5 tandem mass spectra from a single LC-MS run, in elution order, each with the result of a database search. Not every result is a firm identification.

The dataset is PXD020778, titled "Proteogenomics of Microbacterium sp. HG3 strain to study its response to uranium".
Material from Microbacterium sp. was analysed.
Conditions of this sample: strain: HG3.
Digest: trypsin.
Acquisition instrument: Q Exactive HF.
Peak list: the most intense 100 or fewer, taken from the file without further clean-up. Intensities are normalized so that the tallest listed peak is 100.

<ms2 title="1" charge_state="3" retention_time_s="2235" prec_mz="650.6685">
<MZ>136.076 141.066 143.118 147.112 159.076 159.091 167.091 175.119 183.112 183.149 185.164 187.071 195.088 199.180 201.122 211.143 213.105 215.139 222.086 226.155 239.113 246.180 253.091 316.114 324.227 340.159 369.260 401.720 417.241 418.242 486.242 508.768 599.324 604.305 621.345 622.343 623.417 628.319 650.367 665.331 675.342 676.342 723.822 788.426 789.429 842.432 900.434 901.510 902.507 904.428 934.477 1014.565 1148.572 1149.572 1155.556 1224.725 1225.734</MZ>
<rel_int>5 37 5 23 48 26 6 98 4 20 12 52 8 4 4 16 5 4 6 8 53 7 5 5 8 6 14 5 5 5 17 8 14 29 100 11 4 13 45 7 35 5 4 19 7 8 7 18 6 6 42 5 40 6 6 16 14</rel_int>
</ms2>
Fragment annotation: 159.091 is imm(W) | 175.119 is y1 | 185.164 is a2 | 253.091 is internal HD | 369.260 is b3 | 401.720 is y6 2+ | 486.242 is y4-NH3 | 508.768 is y8 2+ | 599.324 is y5-NH3 | 621.345 is b5 | 622.343 is b5 M+1 | 665.331 is y11 2+ | 900.434 is y7-NH3 | 934.477 is b8 | 1148.572 is b10 | 1149.572 is b10 M+1
Peptide call: VLRHDPTDVDWLGRDR
Certainty: 0.90
PTMs: none
Precursor mass error: -1.6 ppm
Cleavages seen: 5 of 15
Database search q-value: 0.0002
Probably co-isolated: THTTGKVPLLLIAGEKDR (3+, m/z 650.38): 239.113 is b2 | 340.159 is b3 | 418.242 is y3 | 604.305 is y5 | 675.342 is y6 | 788.426 is y7 | 901.510 is y8 | 1224.725 is y11

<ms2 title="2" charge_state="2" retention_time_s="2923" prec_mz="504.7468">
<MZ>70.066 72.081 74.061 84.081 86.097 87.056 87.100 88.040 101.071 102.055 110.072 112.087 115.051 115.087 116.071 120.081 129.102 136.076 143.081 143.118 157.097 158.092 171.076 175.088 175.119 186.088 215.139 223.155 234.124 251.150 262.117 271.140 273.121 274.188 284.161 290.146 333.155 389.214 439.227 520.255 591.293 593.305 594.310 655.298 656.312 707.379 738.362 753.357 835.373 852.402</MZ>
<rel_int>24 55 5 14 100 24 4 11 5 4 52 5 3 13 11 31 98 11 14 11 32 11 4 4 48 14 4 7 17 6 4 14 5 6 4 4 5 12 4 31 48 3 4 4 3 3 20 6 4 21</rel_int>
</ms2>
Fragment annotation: 72.081 is imm(V) | 87.056 is imm(N) | 88.040 is imm(D) | 112.087 is imm(R-NH3) | 120.081 is imm(F) | 129.102 is a2 | 157.097 is b2 | 158.092 is y1-NH3 | 175.119 is y1 | 234.124 is internal NF-CO | 262.117 is internal NF | 271.140 is b3 | 273.121 is y2-NH3 | 290.146 is y2 | 333.155 is internal NFA | 389.214 is y3 | 520.255 is y4 | 591.293 is y5 | 738.362 is y6 | 835.373 is y7-NH3 | 852.402 is y7
Peptide call: GVNFAMVDR
Certainty: 0.90
PTMs: none
Precursor mass error: -6.7 ppm
Cleavages seen: 7 of 8
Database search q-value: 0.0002

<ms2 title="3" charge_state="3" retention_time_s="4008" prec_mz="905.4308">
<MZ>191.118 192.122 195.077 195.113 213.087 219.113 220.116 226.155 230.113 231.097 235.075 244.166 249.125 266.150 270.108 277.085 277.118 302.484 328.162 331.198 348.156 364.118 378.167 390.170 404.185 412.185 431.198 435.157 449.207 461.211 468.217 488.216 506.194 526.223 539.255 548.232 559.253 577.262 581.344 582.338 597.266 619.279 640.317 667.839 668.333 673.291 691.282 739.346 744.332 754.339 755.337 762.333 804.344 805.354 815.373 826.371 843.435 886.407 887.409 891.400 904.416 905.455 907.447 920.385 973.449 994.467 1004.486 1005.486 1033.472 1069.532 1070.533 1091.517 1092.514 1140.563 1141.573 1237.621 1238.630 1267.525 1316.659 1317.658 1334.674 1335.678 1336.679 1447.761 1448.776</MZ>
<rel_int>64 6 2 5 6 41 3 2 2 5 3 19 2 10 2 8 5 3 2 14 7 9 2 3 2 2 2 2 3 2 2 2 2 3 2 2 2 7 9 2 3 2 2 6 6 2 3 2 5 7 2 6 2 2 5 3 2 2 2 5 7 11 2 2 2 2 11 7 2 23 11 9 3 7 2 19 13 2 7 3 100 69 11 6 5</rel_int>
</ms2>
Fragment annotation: 191.118 is a2 | 192.122 is a2 M+1 | 195.113 is internal PP | 213.087 is internal ET-H2O | 219.113 is b2 | 220.116 is b2 M+1 | 226.155 is y2-H2O | 230.113 is internal TGA | 231.097 is internal ET | 235.075 is internal SM[Oxidation] | 244.166 is y2 | 249.125 is internal FE-CO | 266.150 is internal PPA | 277.085 is internal M[Oxidation]E | 277.118 is internal FE | 331.198 is y3 | 348.156 is b3 | 364.118 is internal SM[Oxidation]E | 378.167 is internal FET | 390.170 is internal M[Oxidation]EL | 435.157 is internal ASM[Oxidation]E | 449.207 is b4 | 488.216 is b5-H2O | 559.253 is b6-H2O | 577.262 is b6 | 581.344 is y5 | 667.839 is y12 2+ | 673.291 is b8-H2O | 739.346 is internal PEFDHI | 744.332 is b9-H2O | 815.373 is b10-H2O | 843.435 is y7 | 886.407 is b11-H2O | 887.409 is b11-H2O M+1 | 1069.532 is y9 | 1070.533 is y9 M+1 | 1140.563 is y10 | 1141.573 is y10 M+1 | 1237.621 is y11 | 1238.630 is y11 M+1 | 1267.525 is b14 | 1316.659 is y12-H2O | 1317.658 is y12-H2O M+1 | 1334.674 is y12 | 1335.678 is y12 M+1 | 1336.679 is y12 M+2 | 1447.761 is y13 | 1448.776 is y13 M+1
Peptide call: AFETGAGGAAASM[Oxidation]ELPPAPEFDHISPK
Certainty: 0.99
PTMs: oxidation on M13
Precursor mass error: +0.4 ppm
Cleavages seen: 13 of 26
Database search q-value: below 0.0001

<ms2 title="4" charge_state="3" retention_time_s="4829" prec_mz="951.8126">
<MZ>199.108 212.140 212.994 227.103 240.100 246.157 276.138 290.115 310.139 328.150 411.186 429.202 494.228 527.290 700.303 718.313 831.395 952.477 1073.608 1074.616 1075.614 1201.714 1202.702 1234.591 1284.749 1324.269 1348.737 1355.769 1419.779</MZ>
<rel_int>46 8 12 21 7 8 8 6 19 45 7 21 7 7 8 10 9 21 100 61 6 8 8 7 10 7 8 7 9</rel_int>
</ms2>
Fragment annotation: 199.108 is b2 | 227.103 is internal PE | 246.157 is y2 | 276.138 is internal M[Oxidation]K | 290.115 is internal TGM | 310.139 is b3-H2O | 328.150 is b3 | 411.186 is b4-H2O | 429.202 is b4 | 700.303 is b7-H2O | 718.313 is b7 | 831.395 is b8 | 1073.608 is y10 | 1074.616 is y10 M+1 | 1075.614 is y10 M+2 | 1201.714 is y11 | 1284.749 is y12-CH4SO | 1348.737 is y12 | 1419.779 is y13
Peptide call: TPETTGMIGAEQFAAM[Oxidation]KPTAFVVNVAR
Certainty: 0.90
PTMs: oxidation on M16
Precursor mass error: -1.4 ppm
Cleavages seen: 10 of 26
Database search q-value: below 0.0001

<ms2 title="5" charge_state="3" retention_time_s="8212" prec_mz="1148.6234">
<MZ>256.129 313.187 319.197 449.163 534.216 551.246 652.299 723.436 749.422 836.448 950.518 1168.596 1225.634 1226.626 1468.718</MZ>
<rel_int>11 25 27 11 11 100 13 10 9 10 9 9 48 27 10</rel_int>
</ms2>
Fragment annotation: 256.129 is internal SPA | 313.187 is b3 | 319.197 is y3 | 723.436 is b7 | 749.422 is y7 | 836.448 is y8 | 1168.596 is y11 | 1225.634 is y12 | 1468.718 is y15
Peptide call: AQIPSILANGGGSVVNIASILGSVGFANSPAYVTAK
Certainty: 0.60